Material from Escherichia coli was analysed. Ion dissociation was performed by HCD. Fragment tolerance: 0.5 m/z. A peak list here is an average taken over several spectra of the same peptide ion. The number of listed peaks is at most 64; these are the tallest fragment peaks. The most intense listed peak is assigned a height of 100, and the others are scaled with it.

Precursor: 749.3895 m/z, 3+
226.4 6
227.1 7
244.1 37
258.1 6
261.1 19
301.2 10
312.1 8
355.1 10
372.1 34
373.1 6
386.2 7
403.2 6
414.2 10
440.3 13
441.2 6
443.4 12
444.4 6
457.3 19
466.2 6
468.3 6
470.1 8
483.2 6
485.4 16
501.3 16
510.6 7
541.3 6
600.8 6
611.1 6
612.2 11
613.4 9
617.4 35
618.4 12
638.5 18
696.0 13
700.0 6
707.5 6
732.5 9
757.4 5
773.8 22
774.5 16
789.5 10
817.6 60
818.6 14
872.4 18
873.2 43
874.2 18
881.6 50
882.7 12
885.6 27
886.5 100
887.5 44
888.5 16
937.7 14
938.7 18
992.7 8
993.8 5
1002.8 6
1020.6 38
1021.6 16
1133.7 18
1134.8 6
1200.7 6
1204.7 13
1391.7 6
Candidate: AGDQIQSGVDAAIKPGN[Deamidated]TL[Label:13C(6)]PMR (confidence 99%)
Formula: C88[13C]6H158N28O33S; Monoisotopic mass: 2245.1468 Da; Backbone bonds with an ion: 13 of 21; Protein: Large ribosomal subunit protein uL2 (rplB, P60422); Position in protein: 112-133; Residues the ladder does not order: A1-D3, K14-N17, T18-L19, P20-R22
Fragment matches: 244.1 [b3], 312.1 [y5(2+)], 355.1 [b4-NH3], 372.1 [b4], 373.1 [b4+i], 386.2 [y3-NH3], 403.2 [y3], 457.3 [a5], 468.3 [b5-NH3], 485.4 [b5], 638.5 [y12(2+)], 696.0 [y13(2+)], 757.4 [b8], 773.8 [y15(2+)], 817.6 [y16(2+)], 881.6 [y17(2+)], 1020.6 [y9], 1021.6 [y9+i], 1133.7 [y10], 1134.8 [y10+i], 1204.7 [y11]